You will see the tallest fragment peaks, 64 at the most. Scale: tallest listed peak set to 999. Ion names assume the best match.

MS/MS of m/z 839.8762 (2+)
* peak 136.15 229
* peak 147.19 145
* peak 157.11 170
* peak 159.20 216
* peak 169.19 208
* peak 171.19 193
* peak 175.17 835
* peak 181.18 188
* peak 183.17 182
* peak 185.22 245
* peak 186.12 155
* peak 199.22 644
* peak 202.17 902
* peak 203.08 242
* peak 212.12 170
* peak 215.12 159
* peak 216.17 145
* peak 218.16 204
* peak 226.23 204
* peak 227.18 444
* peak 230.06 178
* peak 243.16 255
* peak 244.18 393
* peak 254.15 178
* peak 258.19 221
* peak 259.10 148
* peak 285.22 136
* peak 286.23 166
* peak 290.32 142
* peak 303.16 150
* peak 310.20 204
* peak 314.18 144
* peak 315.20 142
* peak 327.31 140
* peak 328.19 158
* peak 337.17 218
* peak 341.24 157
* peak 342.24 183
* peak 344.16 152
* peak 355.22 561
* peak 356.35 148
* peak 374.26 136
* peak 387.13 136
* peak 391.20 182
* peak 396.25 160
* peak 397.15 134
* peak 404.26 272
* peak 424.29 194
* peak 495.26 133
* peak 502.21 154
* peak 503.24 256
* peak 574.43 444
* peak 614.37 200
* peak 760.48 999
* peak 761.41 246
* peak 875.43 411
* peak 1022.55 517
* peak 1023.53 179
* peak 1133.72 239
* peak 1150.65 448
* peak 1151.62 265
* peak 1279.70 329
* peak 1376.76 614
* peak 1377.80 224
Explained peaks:
175.17	y1
290.32	y2
404.26	y3
503.24	y4
574.43	y5
760.48	y6
875.43	y7
1022.55	y8
1150.65	y9
1279.70	y10
1376.76	y11
202.17	b2
303.16	b3
157.11	y1-H2O
185.22	b2-NH3
285.22	b3-H2O
286.23	b3-NH3
159.20	imm W
761.41	y6 isotope
1023.53	y8 isotope
1151.62	y9 isotope
1377.80	y11 isotope
Matches: {"SNTPEQFDWAVNDR": "99%"}
Chemical formula: C72H103N21O26
Calculated monoisotopic mass: 1677.7383 Da
Precursor mass error: -0.3 ppm
From protein: ATPase family AAA domain-containing protein 3A homolog (551329, A0A7M7GJ41)
Taxon: Apis mellifera
Neutral mass: 1677.738 Da
Termini: one end was not made by the enzyme
Residues whose order the peaks leave open: S1-N2

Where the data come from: Taxon: Apis mellifera. Hemolymph hemocytes pelleted, washed with EDTA-DPBS or EDTA-ABC, cell-surface shaving with trypsin 1 h at 37°C, supernatant further digested 16 h, Omix tip cleanup; nano LC (uPAC column) on Orbitrap Exploris 240, 60 min DDA shotgun. Sample details: material: hemocytes; extract: cell-surface tryptic shaving peptides. For digestion, trypsin was used. For these measurements the instrument was Orbitrap Exploris 240 and fragmentation was done by HCD. Fragment tolerance: 0.5 m/z.